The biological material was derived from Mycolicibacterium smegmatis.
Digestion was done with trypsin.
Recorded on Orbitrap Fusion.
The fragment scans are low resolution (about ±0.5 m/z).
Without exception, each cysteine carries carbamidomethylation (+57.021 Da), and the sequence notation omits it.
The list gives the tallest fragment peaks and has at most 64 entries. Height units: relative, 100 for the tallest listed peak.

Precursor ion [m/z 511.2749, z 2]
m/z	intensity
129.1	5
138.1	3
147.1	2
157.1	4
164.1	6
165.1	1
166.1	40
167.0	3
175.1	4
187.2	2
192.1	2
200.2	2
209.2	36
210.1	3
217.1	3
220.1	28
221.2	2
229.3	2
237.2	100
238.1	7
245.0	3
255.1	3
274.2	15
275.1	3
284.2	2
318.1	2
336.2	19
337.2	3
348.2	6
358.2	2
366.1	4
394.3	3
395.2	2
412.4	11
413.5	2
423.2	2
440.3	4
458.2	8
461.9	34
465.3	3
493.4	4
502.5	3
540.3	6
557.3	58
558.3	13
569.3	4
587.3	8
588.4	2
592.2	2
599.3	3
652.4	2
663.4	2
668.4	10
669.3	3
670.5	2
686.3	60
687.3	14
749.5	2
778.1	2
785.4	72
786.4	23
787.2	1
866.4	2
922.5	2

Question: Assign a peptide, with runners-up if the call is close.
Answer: VHVEPADRV, near certain

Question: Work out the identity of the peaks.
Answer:
  209.2 a(2)+
  220.1 b(2)-NH3+
  237.2 b(2)+
  274.2 y(2)+
  318.1 b(3)-H2O+
  336.2 b(3)+
  461.9 y(8)++
  465.3 b(4)+
  540.3 y(5)-NH3+
  557.3 y(5)+
  558.3 y(5)+ M+1
  668.4 y(6)-H2O+
  686.3 y(6)+
  687.3 y(6)+ M+1
  785.4 y(7)+
  786.4 y(7)+ M+1
  922.5 y(8)+

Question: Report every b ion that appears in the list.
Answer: b2, b3 and b4.

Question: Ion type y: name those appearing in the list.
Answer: y2, y5, y6, y7 and y8.

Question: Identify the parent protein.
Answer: PfkB (MSMEI_4529, I7FQH6), residues 316 to 324; the same sequence is also encoded elsewhere (other genes: 1).

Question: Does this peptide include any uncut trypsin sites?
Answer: Cleavage did not occur after R8; the total is 1.